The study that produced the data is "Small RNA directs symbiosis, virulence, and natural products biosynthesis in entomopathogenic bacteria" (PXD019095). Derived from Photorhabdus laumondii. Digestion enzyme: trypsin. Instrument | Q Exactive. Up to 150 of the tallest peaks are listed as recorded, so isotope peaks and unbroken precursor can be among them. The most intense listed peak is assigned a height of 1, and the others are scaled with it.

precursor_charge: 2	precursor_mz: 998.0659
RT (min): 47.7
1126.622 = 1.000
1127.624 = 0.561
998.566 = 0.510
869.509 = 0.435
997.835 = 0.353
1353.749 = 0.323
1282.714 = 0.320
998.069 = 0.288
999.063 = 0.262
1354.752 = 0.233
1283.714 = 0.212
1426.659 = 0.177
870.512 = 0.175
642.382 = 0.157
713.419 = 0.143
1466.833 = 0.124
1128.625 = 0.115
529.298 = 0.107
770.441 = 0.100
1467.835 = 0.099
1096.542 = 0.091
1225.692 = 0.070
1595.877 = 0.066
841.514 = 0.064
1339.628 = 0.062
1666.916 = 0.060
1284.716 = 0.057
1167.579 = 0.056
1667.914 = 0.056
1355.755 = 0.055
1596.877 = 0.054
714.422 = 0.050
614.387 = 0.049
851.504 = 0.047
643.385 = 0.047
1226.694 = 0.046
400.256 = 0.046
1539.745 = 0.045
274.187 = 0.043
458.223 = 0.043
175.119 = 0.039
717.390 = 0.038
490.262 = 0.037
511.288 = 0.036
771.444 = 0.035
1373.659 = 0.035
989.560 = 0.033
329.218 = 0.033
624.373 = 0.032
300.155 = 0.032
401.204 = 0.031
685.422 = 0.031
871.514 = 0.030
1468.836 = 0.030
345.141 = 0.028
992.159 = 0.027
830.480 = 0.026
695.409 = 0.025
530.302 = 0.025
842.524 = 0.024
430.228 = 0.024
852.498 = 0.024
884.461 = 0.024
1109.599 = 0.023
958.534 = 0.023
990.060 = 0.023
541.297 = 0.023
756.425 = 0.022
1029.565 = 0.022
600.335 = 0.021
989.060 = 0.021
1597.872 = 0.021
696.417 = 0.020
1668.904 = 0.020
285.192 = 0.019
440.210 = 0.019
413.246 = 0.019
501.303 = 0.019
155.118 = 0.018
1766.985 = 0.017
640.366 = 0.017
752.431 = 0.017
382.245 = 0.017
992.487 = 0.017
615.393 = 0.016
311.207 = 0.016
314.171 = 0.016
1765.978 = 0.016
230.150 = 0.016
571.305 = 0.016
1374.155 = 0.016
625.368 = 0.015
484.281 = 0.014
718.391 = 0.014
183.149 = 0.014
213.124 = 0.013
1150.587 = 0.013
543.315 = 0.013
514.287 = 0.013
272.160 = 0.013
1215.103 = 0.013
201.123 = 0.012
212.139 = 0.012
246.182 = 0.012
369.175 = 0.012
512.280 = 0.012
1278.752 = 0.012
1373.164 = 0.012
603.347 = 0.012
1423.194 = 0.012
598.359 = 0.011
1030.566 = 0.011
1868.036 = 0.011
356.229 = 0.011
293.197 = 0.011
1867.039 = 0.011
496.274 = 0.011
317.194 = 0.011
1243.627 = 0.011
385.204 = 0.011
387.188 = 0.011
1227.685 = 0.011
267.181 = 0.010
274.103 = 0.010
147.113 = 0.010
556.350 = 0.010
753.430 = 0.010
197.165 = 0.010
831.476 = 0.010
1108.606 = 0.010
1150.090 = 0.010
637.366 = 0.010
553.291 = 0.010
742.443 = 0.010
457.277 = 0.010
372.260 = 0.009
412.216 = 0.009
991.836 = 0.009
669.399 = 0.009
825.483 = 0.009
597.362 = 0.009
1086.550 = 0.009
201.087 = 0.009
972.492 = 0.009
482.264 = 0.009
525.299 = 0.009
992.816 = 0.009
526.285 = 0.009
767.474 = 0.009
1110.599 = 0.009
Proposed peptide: KTVAEIAGVPAQINISEVR
ID confidence: secure
Mods: none; Precursor mass error: +0.6 ppm; Matched intensity: 82%; Backbone bonds with an ion: 17 of 18; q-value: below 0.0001; From protein: Small ribosomal subunit protein uS3 (rpsC, Q7MYF7); Location: 89-107
Fragment matches:
y1	175.12
y2	274.19
y4	490.26
y5	603.35
y6	717.39
y7	830.48
y8	958.53
y9	1029.57
y10	1126.62
y11	1225.69
y12	1282.71
y13	1353.75
y14	1466.83
y15	1595.88
y16	1666.92
y17	1765.98
y18	1867.04
b2	230.15
b3	329.22
b4	400.26
b5	529.30
b6	642.38
b7	713.42
b8	770.44
b9	869.51
b13	1278.75
y10-18	1108.61
y10-17	1109.60
b2-18	212.14
b2-17	213.12
b3-18	311.21
b4-18	382.25
b5-18	511.29
b6-18	624.37
b7-18	695.41
b8-18	752.43
b9-18	851.50
a4	372.26
a5	501.30
a6	614.39
a7	685.42
a8	742.44
a9	841.51
precursor-18^2	989.06
precursor-17^2	989.56
precursor^2	998.07
internal AE	201.09
internal TV	201.12
internal TVA	272.16
internal VAE	300.16
internal AEI	314.17
internal AEIA	385.20
internal TVAE	401.20
internal VAEI	413.25
internal PAQINI	637.37
b5 isotope	530.30
a6 isotope	615.39
b6-18 isotope	625.37
b6 isotope	643.39
b7-18 isotope	696.42
b7 isotope	714.42
y6 isotope	718.39
b8-18 isotope	753.43
b8 isotope	771.44
y7 isotope	831.48
a9 isotope	842.52
b9-18 isotope	852.50
b9 isotope	870.51
b9 2nd isotope	871.51
precursor-17^2 isotope	990.06
precursor^2 isotope	998.57
precursor^2 2nd isotope	999.06
y9 isotope	1030.57
y10-17 isotope	1110.60
y10 isotope	1127.62
y10 2nd isotope	1128.63
y11 isotope	1226.69
y11 2nd isotope	1227.69
y12 isotope	1283.71
y12 2nd isotope	1284.72
y13 isotope	1354.75
y13 2nd isotope	1355.76
y14 isotope	1467.84
y14 2nd isotope	1468.84
y15 isotope	1596.88
y15 2nd isotope	1597.87
y16 isotope	1667.91
y16 2nd isotope	1668.90
y17 isotope	1766.99
y18 isotope	1868.04
Likely co-fragmented peptide: ASADLISGDAPDYQYLAAR (2+, m/z 998.99): y3 317.19, b4 345.14, b5 458.22, b6 571.31, y7 884.46, y9 1096.54, y10 1167.58, y12 1339.63, y13 1426.66, y14 1539.75